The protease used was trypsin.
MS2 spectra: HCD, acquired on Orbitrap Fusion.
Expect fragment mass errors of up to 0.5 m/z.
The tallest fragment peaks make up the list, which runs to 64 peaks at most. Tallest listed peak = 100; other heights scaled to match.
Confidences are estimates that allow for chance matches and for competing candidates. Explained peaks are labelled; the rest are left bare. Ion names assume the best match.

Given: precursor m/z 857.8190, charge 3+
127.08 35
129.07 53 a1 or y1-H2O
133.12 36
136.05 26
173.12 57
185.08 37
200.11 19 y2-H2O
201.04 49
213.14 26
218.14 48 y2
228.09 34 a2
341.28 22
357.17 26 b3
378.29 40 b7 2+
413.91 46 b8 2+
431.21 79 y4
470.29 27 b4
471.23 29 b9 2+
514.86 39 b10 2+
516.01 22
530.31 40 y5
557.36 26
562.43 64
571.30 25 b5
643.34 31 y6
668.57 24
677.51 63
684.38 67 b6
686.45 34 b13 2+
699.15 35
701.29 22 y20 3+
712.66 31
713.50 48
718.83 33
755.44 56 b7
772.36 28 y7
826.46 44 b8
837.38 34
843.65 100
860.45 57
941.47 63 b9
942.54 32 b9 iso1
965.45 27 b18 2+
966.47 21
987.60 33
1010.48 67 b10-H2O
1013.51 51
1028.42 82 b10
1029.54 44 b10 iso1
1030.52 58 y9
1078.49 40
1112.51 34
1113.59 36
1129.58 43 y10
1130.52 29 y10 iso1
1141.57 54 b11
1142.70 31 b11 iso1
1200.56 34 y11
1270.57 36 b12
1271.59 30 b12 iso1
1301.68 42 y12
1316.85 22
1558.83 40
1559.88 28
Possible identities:
- RVTITIAADSIETAVK(+43.01)SELVNVAK | 0.90
Modifications: carbamylation on K16
Monoisotopic mass: 2570.4279 Da
Precursor error: +2.8 ppm
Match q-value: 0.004
Order taken from the database: R1-T3, K16-S17, N21-V22, A23-K24